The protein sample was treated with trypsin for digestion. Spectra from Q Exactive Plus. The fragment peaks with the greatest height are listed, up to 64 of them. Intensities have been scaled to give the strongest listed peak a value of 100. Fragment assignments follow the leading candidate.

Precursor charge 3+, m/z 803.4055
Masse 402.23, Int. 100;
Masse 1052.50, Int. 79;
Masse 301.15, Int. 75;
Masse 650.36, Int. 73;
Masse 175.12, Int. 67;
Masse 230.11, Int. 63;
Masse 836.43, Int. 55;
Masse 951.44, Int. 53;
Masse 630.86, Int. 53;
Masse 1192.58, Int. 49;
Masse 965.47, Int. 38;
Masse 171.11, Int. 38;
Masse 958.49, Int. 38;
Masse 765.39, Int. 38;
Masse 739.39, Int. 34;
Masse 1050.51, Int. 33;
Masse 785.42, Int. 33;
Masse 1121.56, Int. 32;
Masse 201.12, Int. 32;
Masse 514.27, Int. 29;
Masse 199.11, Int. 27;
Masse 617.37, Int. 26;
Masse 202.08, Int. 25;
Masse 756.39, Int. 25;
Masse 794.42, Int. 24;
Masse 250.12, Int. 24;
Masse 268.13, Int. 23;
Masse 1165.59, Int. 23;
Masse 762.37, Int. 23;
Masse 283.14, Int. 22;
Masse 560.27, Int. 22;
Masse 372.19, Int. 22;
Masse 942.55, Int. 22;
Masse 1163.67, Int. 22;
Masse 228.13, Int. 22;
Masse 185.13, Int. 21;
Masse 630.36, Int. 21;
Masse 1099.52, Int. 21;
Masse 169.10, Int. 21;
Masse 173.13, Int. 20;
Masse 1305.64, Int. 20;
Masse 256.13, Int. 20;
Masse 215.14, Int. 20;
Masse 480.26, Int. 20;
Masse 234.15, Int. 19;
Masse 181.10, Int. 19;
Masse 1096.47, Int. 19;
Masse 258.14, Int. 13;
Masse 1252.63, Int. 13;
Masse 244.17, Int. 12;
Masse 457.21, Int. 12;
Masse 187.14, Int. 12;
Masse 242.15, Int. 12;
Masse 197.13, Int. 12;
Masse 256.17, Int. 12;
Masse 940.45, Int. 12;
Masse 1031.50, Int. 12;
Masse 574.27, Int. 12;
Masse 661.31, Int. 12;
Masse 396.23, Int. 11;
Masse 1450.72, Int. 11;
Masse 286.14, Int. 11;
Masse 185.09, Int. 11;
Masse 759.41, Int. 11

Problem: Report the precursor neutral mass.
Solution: Subtract 1.00728 from the m/z and multiply the result by 3: 2407.195 Da.

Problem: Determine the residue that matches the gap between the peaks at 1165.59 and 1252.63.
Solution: With a residue mass of 87.03, serine (S) matches the gap of 87.04.

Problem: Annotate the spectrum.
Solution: 175.12 = y1; 480.26 = y4; 650.36 = y6; 765.39 = y7; 836.43 = y8; 965.47 = y9; 1052.50 = y10; 1165.59 = y11; 1252.63 = y12; 1450.72 = y14; 560.27 = b6; 756.39 = b8; 958.49 = b10; 268.13 = int(PTS-H2O); 286.14 = int(PTS)

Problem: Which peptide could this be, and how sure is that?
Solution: GSATKDPVTTPTSLSEADGLFASR
Estimated confidence: almost certain, 99%
Other candidates: nothing close

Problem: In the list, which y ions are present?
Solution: y1, y4, y6, y7, y8, y9, y10, y11, y12 and y14.

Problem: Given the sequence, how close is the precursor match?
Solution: The mass error is +3.3 ppm, as the calculated m/z is 803.4028.